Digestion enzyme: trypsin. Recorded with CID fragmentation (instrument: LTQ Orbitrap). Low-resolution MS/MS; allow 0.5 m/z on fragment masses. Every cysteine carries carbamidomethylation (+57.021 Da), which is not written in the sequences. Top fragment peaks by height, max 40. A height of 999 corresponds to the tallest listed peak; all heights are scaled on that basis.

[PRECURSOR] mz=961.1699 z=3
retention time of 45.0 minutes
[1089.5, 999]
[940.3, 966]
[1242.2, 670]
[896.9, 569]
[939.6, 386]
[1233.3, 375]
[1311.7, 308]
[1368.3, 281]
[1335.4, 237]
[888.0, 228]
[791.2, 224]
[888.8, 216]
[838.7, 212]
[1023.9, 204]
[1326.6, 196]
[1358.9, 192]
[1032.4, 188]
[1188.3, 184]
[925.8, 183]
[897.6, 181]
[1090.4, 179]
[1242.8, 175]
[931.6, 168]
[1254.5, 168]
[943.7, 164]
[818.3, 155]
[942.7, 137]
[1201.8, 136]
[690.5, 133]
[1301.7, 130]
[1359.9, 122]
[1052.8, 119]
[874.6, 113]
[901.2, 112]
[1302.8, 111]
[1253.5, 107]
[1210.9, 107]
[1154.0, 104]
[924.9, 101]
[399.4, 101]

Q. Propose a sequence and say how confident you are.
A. LVGEPINNKDGLNTDLVGTIQDISDIK - fairly confident

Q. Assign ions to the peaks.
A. 690.5 (y6), 818.3 (y7), 931.6 (y8), 1032.4 (y9), 1089.5 (y10), 1188.3 (y11), 1301.7 (y12), 901.2 (y17^2), 1242.2 (y23^2), 1335.4 (y25^2), 791.2 (b15^2), 896.9 (b17^2), 925.8 (b18^2), 1154.0 (b22^2), 1210.9 (b23^2), 1254.5 (b24^2), 1311.7 (b25^2), 1368.3 (b26^2), 888.0 (b17-H2O^2), 1201.8 (b23-H2O^2), 1090.4 (y10 M+1), 1302.8 (y12 M+1)

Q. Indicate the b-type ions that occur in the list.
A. b15, b17, b18, b22, b23, b24, b25 and b26.

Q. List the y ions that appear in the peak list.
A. y6, y7, y8, y9, y10, y11, y12, y17, y23 and y25.

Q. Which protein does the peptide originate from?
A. EAL domain-containing protein (FXB42_13805, A0A5D0WK56, Acetobacterium wieringae), residues 248 to 274 (not unique: other genes encoding it, 2).

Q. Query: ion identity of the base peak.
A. m/z 1089.5 is labelled y10, which refers to the last 10 residues (GTIQDISDIK), charge 1+.